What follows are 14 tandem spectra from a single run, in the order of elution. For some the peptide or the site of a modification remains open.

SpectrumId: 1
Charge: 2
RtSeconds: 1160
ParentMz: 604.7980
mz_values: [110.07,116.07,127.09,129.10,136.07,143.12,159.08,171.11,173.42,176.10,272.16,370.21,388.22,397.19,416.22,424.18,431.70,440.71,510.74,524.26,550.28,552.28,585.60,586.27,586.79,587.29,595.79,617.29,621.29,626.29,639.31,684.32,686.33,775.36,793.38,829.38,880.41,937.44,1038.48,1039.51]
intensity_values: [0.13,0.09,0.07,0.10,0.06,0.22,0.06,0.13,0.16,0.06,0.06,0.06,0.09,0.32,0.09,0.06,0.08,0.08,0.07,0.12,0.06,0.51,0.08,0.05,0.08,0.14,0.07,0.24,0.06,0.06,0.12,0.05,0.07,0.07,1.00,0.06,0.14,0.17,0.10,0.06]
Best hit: GLTGSPGSPGPD(-18.01)GK
Certainty: long shot
Lower-ranked matches: none
Identified fragments: y(1)-H2O (129.10), a(2) (143.12), int(TG) (159.08), b(2) (171.11), b(3) (272.16), a(5) (388.22), y(9)++ (397.19), b(5) (416.22), y(10)-H2O++ (431.70), y(10)++ (440.71), y(12)-H2O++ (510.74), y(6) (552.28), precursor-H2O++ (595.79), y(7)-H2O (621.29), y(7) (639.31), y(9) (793.38), y(10) (880.41), y(11) (937.44), y(12) (1038.48)

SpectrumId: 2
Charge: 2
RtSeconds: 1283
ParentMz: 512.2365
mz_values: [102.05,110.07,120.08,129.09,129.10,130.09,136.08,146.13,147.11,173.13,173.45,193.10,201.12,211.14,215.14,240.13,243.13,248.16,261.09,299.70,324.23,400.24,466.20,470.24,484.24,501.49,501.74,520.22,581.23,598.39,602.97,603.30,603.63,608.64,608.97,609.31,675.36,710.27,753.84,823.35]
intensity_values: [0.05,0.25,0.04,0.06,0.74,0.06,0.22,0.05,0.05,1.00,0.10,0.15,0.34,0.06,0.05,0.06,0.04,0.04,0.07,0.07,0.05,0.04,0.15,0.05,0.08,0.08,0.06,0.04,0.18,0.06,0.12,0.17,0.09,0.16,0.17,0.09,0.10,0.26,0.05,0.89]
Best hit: TVLEDGC(+58.01)TK
Certainty: near certain
Lower-ranked matches: none
Precursor error: -0.6 ppm | Protein: Collagen alpha-1(III) chain (COL3A1, P02461) | Cleavage: one end was not made by the enzyme | Stretches of unproven order: T1-V2, G6-C7
Identified fragments: E immonium (102.05), y(1)-H2O (129.10), y(1)-NH3 (130.09), y(1) (147.11), a(2) (173.13), b(2) (201.12), int(LE-CO) (215.14), int(LE) (243.13), y(2) (248.16), y(4) (466.20), y(5) (581.23), y(6) (710.27), y(7) (823.35)

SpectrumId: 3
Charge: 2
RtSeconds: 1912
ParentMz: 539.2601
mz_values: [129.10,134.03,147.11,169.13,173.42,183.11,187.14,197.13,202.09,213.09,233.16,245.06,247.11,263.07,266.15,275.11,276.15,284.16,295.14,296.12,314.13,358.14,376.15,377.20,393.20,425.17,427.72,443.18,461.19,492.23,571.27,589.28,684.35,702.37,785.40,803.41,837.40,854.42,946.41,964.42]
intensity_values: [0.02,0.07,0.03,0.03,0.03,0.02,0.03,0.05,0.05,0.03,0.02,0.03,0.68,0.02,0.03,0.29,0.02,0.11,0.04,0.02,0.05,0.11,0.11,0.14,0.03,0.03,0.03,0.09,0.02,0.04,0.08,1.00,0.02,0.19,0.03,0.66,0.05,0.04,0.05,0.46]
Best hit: IC(+58.01)TLPDTEK
Certainty: near certain
Lower-ranked matches: none
Precursor error: -0.3 ppm | Protein: Albumin (ALB, P02769) | Cleavage: one end was not made by the enzyme | Stretches of unproven order: none
Identified fragments: y(1)-H2O (129.10), y(1) (147.11), int(PD) (213.09), int(C(+58.01)T-H2O) (245.06), a(2) (247.11), int(C(+58.01)T) (263.07), b(2) (275.11), y(2) (276.15), y(5)++ (295.14), int(PDT-H2O) (296.12), int(PDT) (314.13), b(3)-H2O (358.14), b(3) (376.15), y(3) (377.20), y(7)-H2O++ (393.20), int(PDTE) (443.18), y(4) (492.23), y(5)-H2O (571.27), y(5) (589.28), y(6)-H2O (684.35), y(6) (702.37), y(7)-H2O (785.40), y(7) (803.41), y(8)-H2O (946.41), y(8) (964.42)

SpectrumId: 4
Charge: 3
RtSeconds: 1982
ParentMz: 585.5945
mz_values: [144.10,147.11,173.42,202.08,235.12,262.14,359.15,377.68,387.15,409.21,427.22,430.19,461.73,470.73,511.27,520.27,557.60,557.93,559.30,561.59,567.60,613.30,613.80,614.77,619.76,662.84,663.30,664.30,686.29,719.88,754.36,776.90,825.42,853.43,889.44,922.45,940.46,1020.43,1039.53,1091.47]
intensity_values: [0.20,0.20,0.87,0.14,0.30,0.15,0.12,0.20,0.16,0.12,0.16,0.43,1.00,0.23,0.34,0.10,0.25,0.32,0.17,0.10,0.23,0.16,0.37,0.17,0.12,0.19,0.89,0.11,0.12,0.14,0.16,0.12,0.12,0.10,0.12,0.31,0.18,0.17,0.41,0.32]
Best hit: AKDDPHAC(+58.01)YSTVFDK
Certainty: near certain
Lower-ranked matches: none
Precursor error: -0.0 ppm | Protein: Albumin (ALB, P02769) | Cleavage: one end was not made by the enzyme | Stretches of unproven order: A1-D4, C8-V12
Identified fragments: y(1) (147.11), y(2) (262.14), int(KDD) (359.15), y(3) (409.21), b(4) (430.19), y(10)++ (614.77), y(11)++ (663.30), b(6) (664.30), y(8) (1020.43), y(9) (1091.47)

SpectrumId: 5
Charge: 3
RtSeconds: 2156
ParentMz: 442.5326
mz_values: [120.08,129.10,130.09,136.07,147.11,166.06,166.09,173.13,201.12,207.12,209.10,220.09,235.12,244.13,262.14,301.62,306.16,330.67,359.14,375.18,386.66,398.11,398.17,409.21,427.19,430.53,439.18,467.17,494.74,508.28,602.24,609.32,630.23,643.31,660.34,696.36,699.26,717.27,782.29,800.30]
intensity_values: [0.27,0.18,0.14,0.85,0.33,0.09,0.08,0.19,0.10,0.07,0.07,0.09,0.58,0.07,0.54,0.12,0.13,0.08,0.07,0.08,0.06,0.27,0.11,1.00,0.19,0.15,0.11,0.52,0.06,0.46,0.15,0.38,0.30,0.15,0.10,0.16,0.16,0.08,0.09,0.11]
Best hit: PHAC(+58.01)YSTVFDK
Certainty: near certain
Lower-ranked matches: none
Precursor error: +0.1 ppm | Protein: Albumin (ALB, P02769) | Cleavage: one end was not made by the enzyme | Stretches of unproven order: P1-H2
Identified fragments: F immonium (120.08), y(1)-H2O (129.10), y(1)-NH3 (130.09), Y immonium (136.07), y(1) (147.11), int(TV-CO) (173.13), int(TV) (201.12), a(2) (207.12), int(HA) (209.10), b(2) (235.12), y(2)-H2O (244.13), y(2) (262.14), b(3) (306.16), b(6)++ (359.14), y(3) (409.21), a(4) (439.18), b(4) (467.17), y(4) (508.28), a(5) (602.24), y(5) (609.32), b(5) (630.23), y(6) (696.36), b(6)-H2O (699.26), b(6) (717.27), b(7)-H2O (800.30)

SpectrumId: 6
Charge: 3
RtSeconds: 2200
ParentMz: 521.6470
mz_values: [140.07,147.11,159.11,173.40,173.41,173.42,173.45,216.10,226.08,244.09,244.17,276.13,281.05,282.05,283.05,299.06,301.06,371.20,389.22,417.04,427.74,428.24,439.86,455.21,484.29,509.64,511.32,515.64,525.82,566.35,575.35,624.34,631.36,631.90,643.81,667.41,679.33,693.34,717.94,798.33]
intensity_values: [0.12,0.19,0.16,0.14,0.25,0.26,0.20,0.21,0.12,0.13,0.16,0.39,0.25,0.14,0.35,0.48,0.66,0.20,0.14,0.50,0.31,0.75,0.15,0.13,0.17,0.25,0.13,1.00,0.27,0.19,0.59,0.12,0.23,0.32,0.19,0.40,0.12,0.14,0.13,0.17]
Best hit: QTALVELLK(+58.01)HKPK
Certainty: toss-up
Lower-ranked matches: QTALVELLKHK(+58.01)PK [long shot]
Positional isomers that this scan does not fully resolve.
Identified fragments (top candidate): y(1) (147.11), y(2) (244.17), precursor-H2O+++ (515.64), y(8)++ (525.82), y(9)-H2O++ (566.35), y(9)++ (575.35), b(6)-H2O (624.34), y(10)++ (631.90), y(11)++ (667.41), y(12)++ (717.94)

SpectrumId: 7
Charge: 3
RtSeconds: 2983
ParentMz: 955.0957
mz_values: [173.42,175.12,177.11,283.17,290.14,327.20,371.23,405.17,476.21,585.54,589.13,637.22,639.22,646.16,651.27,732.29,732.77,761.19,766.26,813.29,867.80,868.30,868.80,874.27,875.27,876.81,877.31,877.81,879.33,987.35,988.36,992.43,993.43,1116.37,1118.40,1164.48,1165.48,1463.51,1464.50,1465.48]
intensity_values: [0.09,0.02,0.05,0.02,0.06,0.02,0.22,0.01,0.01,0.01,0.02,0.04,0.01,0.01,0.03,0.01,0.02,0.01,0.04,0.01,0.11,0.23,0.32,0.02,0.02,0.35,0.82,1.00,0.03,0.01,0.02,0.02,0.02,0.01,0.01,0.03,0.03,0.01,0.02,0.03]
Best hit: LVTDLTKVHTEC(+58.01)C(+58.01)HGDLLEC(+58.01)ADDR picked at isotope +3
Certainty: very likely
Lower-ranked matches: none
Protein: Albumin (ALB, P02768) | Stretches of unproven order: L1-T10, E11-C13, G15-D16
Identified fragments: y(1) (175.12), y(2) (290.14), y(3) (405.17), y(4) (476.21), int(EC(+58.01)C(+58.01)H) (589.13), y(5) (637.22), y(11)++ (651.27), y(6) (766.26), y(14)-H2O++ (867.80), y(14)-NH3++ (868.30), y(14)-NH3++ 13C (868.80), y(14)++ (876.81), y(14)++ 13C (877.31), y(14)++ 13C2 (877.81), y(16)-NH3++ (987.35), y(8) (992.43), y(8) 13C (993.43), y(10) (1164.48), y(10) 13C (1165.48)

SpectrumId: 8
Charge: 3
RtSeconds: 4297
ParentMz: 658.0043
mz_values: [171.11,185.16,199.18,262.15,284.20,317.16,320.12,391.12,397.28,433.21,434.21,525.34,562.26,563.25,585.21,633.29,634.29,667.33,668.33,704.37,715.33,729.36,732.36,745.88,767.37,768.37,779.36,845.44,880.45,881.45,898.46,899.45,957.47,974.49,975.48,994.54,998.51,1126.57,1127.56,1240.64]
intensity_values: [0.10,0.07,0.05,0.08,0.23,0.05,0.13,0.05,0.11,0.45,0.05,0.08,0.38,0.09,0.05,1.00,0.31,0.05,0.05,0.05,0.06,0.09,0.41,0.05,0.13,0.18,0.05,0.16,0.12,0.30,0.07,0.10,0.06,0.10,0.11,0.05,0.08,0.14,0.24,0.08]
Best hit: AVILQGSN(+0.98)DVELVAEGNSR
Certainty: very likely
Lower-ranked matches: none
Precursor error: +0.1 ppm | Protein: Collagen alpha-2(I) chain (COL1A2, P08123) | Stretches of unproven order: A1-V2, G6-D9, G16-N17, S18-R19
Identified fragments: b(2) (171.11), y(2) (262.15), b(3) (284.20), b(4) (397.28), y(4) (433.21), b(5) (525.34), y(5) (562.26), y(6) (633.29), y(7)-NH3 (715.33), y(7) (732.36), y(15)-H2O++ (779.36), y(8) (845.44), b(9) (899.45), y(9)-NH3 (957.47), y(9) (974.49), b(10) (998.51), b(11) (1127.56), b(12) (1240.64)

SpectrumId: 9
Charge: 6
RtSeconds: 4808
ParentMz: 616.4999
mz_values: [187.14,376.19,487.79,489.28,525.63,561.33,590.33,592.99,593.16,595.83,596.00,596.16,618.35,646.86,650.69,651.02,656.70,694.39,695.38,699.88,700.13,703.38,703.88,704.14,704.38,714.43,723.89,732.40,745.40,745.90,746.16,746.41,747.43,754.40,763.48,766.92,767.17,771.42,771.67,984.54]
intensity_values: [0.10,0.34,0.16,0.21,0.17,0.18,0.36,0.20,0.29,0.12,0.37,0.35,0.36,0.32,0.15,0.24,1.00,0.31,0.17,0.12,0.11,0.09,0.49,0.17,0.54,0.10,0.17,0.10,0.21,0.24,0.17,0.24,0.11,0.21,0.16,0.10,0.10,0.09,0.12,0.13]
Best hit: FELTGIPPAPRGVPQIEVTFDIDANGILNVSAVDK picked at isotope +1
Certainty: toss-up
Lower-ranked matches: none
Identified fragments: b(11)++ (590.33), y(6) (618.35), y(7) (732.40)

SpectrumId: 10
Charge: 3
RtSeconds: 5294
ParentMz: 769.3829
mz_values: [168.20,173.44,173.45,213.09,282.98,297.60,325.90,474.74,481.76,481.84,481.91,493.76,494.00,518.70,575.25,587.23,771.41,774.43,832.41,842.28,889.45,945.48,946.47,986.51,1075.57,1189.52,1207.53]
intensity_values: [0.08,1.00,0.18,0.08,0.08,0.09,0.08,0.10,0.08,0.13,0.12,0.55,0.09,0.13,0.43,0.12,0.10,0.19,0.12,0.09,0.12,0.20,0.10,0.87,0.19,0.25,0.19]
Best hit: LFTFHADIC(+58.01)TLPDTEK(+27.99)QIK
Certainty: long shot
Lower-ranked matches: none
Identified fragments: int(PD) (213.09), y(8)++ (493.76), y(6) (774.43), b(7) (832.41), y(7) (889.45), b(8) (945.48), y(8) (986.51), b(10)-H2O (1189.52), b(10) (1207.53)

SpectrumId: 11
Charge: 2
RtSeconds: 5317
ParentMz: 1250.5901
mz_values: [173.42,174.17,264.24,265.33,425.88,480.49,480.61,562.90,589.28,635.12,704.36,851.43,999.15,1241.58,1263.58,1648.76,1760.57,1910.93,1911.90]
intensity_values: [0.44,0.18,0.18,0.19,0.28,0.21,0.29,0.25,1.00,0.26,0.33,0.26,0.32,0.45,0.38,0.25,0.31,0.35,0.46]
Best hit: AFDEKLFTFHADIC(+58.01)TLPDTEK picked at isotope +1
Certainty: toss-up
Lower-ranked matches: none
Identified fragments: y(5) (589.28), b(6) (704.36), b(7) (851.43), precursor-NH3++ (1241.58), y(11) (1263.58), y(14) (1648.76), b(16) (1910.93)

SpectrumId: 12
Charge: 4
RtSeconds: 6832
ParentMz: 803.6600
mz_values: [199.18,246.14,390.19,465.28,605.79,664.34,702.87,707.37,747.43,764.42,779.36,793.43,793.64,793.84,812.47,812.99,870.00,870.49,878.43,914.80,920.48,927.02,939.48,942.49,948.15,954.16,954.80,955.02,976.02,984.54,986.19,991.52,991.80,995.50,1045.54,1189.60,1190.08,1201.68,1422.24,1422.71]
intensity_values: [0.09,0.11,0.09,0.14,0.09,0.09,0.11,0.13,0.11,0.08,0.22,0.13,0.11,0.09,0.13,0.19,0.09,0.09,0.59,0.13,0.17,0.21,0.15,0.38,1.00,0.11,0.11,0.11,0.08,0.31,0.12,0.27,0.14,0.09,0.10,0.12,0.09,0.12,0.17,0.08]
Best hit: none found

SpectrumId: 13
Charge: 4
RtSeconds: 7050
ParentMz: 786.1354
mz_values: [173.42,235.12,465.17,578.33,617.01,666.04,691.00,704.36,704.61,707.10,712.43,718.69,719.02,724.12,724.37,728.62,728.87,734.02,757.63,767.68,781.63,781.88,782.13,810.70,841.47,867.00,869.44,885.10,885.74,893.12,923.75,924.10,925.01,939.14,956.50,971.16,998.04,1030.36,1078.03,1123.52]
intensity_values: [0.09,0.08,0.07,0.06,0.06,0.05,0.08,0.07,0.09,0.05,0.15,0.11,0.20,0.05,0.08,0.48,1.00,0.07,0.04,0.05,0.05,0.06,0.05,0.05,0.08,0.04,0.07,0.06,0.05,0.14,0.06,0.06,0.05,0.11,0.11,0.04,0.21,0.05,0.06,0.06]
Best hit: DDPHAC(+58.01)YSTVFDK(+58.01)LKHLVDEPQNLIK
Certainty: long shot
Lower-ranked matches: DDPHAC(+58.01)YSTVFDKLK(+58.01)HLVDEPQNLIK [long shot]
Positional isomers that this scan does not fully resolve.
Identified fragments (top candidate): b(4) (465.17), y(14)+++ (578.33), y(23)++++ (704.36), y(23)++++ 13C (704.61), y(6) (712.43), y(24)++++ (728.62), y(24)++++ 13C (728.87), b(19)+++ (767.68), precursor-H2O++++ (781.63), precursor-NH3++++ (781.88), precursor-NH3++++ 13C (782.13), b(20)+++ (810.70), y(7) (841.47), y(14)++ (867.00), y(21)+++ (869.44), b(22)+++ (885.74), y(22)+++ (893.12), b(23)+++ (923.75), y(8) (956.50), y(24)+++ (971.16), y(16)++ (998.04), b(9)-H2O (1030.36)

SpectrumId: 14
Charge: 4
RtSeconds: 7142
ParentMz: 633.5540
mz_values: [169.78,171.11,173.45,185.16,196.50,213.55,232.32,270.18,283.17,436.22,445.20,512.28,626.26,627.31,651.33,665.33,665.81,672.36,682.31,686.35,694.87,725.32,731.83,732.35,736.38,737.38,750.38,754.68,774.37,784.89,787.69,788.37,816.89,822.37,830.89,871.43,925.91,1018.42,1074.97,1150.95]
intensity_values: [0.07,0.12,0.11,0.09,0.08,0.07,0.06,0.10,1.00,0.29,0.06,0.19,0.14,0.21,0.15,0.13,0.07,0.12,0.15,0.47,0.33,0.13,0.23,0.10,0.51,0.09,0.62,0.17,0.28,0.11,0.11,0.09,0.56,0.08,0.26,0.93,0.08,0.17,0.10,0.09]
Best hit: not identified

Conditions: organism=Homo sapiens. The sample: strain: adipose-derived mesenchymal stromal cells; material: conditioned medium; treatment: none (resting); extract: proteins retained on 3 kDa filter. Enzyme used for proteolysis: trypsin. The experiment used Orbitrap Fusion as its mass spectrometer.